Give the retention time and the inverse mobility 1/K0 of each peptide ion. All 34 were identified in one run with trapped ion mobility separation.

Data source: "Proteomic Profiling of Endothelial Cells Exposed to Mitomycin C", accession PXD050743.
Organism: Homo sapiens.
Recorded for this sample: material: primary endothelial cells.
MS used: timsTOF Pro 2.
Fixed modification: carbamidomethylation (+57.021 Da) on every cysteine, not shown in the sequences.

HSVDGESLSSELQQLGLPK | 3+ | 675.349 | 48.1 min | 0.983
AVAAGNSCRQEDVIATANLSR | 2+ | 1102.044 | 21.4 min | 1.297
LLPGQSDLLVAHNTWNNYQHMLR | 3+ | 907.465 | 48.4 min | 1.129
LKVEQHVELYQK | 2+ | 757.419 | 16.0 min | 1.051
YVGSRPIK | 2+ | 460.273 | 7.4 min | 0.814
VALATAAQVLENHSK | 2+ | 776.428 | 32.2 min | 1.135
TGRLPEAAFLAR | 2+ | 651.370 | 29.6 min | 0.998
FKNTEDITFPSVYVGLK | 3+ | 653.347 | 48.3 min | 0.867
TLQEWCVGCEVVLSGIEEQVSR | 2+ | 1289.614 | 58.4 min | 1.339
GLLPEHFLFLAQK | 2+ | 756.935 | 54.4 min | 1.066
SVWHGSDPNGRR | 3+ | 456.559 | 7.3 min | 0.775
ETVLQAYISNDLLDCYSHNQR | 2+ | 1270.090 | 54.0 min | 1.410
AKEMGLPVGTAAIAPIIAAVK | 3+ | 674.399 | 57.5 min | 0.998
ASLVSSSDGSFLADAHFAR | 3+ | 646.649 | 40.6 min | 0.941
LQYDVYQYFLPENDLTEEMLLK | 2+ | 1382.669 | 61.9 min | 1.429
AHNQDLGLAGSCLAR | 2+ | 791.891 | 20.5 min | 1.063
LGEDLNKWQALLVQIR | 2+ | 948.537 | 56.5 min | 1.160
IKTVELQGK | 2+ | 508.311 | 11.1 min | 0.848
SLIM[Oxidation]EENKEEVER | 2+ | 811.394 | 13.4 min | 1.107
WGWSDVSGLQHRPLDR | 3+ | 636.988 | 34.8 min | 0.904
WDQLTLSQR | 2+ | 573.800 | 25.8 min | 0.900
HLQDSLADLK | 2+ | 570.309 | 20.6 min | 0.943
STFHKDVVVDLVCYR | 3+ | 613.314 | 32.7 min | 0.847
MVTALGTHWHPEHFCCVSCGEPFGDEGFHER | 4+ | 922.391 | 37.7 min | 1.084
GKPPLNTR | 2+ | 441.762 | 6.7 min | 0.802
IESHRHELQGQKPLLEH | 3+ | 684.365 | 10.2 min | 0.909
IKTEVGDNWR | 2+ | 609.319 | 14.7 min | 0.930
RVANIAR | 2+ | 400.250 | 7.0 min | 0.770
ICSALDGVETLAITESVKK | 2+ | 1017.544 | 45.2 min | 1.308
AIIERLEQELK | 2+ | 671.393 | 37.8 min | 1.024
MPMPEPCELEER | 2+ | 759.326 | 32.0 min | 1.047
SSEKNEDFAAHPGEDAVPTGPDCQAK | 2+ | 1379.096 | 16.6 min | 1.295
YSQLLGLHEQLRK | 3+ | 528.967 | 22.3 min | 0.831
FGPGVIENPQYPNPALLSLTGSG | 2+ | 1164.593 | 59.3 min | 1.298